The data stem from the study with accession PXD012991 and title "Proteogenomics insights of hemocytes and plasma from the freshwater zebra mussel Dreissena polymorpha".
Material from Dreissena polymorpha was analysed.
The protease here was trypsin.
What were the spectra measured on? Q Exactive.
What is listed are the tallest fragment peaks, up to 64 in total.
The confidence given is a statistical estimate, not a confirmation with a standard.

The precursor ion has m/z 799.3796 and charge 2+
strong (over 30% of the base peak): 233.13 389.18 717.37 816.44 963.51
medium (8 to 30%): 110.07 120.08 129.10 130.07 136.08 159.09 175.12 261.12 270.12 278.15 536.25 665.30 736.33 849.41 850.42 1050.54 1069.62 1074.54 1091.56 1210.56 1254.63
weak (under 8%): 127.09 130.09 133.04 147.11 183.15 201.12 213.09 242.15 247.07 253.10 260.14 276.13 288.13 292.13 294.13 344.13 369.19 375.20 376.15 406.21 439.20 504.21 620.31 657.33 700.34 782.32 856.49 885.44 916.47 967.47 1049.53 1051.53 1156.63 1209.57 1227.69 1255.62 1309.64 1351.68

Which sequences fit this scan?
MDPYQFVPFSGGPR
Conf.: almost certain

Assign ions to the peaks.
717.37 y7+, 963.51 y9+, 389.18 internal PYQ, 816.44 y8+, 233.13 internal PY-CO, 1091.56 y10+, 136.08 immonium Y, 120.08 immonium F, 261.12 internal PY, 175.12 y1+, 536.25 internal PYQF, 1074.54 y10-NH3+, 1254.63 y11+, 700.34 y7-NH3+, 292.13 internal YQ, 369.19 y4-NH3+, 1351.68 y12+, 213.09 internal DP, 344.13 b3+, 247.07 b2+, 276.13 internal QF, 376.15 internal DPY, 439.20 internal YQF, 620.31 y6+, 504.21 internal DPYQ, 782.32 b6+, 375.20 internal QFV

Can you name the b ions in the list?
b2, b3 and b6.

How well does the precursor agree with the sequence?
The calculated m/z is 799.3770, so the error is +3.2 ppm.

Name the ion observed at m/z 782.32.
That's b6+ at m/z 782.32, in other words the first 6 residues (MDPYQF), charge 1+.